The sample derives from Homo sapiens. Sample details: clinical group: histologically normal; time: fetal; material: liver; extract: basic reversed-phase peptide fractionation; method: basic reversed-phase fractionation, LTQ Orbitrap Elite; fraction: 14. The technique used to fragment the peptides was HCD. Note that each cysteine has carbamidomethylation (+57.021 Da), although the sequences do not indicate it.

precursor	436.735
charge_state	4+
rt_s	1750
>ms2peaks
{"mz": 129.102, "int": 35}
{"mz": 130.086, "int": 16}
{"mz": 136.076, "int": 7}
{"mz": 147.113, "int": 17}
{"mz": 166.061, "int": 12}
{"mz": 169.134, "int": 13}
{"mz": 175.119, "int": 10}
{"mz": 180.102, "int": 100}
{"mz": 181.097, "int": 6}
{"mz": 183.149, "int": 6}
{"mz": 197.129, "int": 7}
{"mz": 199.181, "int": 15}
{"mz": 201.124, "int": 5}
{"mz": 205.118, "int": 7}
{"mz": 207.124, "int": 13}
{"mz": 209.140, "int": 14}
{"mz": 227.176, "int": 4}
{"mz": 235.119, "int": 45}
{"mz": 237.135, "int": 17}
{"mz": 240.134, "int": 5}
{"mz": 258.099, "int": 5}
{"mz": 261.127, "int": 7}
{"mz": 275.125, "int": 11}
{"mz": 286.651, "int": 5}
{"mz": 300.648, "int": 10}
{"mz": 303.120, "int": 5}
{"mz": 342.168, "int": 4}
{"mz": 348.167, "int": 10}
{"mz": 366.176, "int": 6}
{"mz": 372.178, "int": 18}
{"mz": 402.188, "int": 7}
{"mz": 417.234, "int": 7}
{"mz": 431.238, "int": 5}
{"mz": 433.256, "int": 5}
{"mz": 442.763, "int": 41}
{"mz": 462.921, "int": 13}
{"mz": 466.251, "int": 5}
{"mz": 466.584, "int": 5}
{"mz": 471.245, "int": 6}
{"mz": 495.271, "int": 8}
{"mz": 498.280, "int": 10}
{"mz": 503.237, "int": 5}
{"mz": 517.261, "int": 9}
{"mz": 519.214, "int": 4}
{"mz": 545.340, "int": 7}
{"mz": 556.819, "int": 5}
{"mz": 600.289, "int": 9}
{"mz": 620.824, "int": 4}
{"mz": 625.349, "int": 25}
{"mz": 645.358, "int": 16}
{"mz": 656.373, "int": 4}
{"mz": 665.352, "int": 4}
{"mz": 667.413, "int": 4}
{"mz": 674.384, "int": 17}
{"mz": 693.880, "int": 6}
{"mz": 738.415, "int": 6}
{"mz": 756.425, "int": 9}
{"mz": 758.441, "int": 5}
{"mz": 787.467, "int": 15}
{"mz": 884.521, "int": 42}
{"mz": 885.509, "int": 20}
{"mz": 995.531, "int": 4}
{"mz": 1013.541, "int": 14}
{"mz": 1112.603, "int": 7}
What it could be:
1) LM[Oxidation]PHHVEPLERLEK, 99%
PTMs: oxidation on M2
Theoretical neutral mass: 1742.9138 Da
Protein match: Serpin H1 (SERPINH1, P50454)
Location: 270-283
Taxon: Homo sapiens
Order not fixed by the main ion series: L1-M2, V6-E7, R11-E13
Fragment assignments: 884.521 (y7), 442.763 (y7 2+), 129.102 (y1-H2O), 625.349 (y10 2+), 372.178 (int PHH), 147.113 (y1), 674.384 (y5), 130.086 (y1-NH3), 787.467 (y6), 462.921 (y11 3+), 348.167 (int HVE-H2O), 498.280 (y8-H2O 2+), 600.289 (int PHHVE), 495.271 (y12 3+), 261.127 (b2), 417.234 (y10 3+), 545.340 (y4), 197.129 (b2-CH4SO), 366.176 (int HVE), 738.415 (int PLERLE), 471.245 (int PHHV), 693.880 (y11 2+), 556.819 (y9 2+), 503.237 (int HHVE), 431.238 (b4-CH4SO), 656.373 (y5-H2O), 519.214 (int M[Oxidation]PHH)